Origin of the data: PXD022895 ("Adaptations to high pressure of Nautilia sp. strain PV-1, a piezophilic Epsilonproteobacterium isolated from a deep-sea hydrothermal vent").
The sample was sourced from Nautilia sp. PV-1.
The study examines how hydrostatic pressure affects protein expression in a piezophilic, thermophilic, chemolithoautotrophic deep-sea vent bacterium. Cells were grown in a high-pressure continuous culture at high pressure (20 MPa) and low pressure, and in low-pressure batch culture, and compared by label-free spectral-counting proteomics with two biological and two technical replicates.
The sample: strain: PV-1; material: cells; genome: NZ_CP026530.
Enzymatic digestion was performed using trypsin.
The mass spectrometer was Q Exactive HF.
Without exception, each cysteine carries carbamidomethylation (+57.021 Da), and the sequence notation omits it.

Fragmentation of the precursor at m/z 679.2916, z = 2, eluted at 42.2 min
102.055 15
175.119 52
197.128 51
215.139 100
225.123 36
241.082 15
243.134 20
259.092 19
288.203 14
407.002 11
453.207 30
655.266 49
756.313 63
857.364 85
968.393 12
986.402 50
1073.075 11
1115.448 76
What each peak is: 175.119 = y1 +R, 453.207 = y3 +YD, 655.266 = y5 +SD, 756.313 = y6 +T, 857.364 = y7 +T, 986.402 = y8 +E, 1115.448 = y9 +E, 243.134 = b2 +EI, 968.393 = y8-H2O, 225.123 = b2-H2O, 102.055 = a1, 215.139 = a2, 241.082 = EE-H2O internal, 259.092 = EE internal
Rank 1: EIEETTSDYDR
Estimated confidence: firm
Mods: none
Molecular formula: C55H84N14O26
Calculated monoisotopic mass: 1356.5681 Da
Precursor error: +0.4 ppm
Matched intensity: 88%
Bond coverage: 7 of 10